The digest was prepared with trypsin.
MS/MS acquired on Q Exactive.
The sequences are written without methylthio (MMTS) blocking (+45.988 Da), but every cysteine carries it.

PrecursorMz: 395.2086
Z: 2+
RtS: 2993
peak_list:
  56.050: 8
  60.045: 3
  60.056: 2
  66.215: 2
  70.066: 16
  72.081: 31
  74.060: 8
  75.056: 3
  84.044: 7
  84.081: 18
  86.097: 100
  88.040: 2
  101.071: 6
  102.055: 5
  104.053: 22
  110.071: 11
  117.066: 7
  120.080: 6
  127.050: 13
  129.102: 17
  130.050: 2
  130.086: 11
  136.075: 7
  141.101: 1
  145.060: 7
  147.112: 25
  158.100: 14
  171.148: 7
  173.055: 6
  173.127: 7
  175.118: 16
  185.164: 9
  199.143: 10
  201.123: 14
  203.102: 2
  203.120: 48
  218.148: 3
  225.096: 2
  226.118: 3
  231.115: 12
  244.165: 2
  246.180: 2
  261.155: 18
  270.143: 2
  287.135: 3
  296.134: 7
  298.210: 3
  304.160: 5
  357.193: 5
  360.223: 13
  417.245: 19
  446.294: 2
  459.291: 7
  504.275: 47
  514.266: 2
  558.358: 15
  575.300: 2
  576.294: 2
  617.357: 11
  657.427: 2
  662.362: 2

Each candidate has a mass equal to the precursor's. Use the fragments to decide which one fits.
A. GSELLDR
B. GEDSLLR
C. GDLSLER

Selected: C, GDLSLER. Totals of matched b and y ions: 2 for A, 1 for B and 6 for C.

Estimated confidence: 98%
Assigned peaks: immonium L/I (86.097), y4 (504.275), y3 (417.245), y1 (175.118), y5 (617.357), immonium E-H2O (84.044), a2 (145.060), b2 (173.055), immonium E (102.055), y2 (304.160), immonium S (60.045), y2-NH3 (287.135), immonium D (88.040)
Probably co-isolated: MVVVVNK [z=2] - y1 (147.112), b2 (231.115), y2 (261.155), y3 (360.223), y4 (459.291), y5 (558.358), y6 (657.427)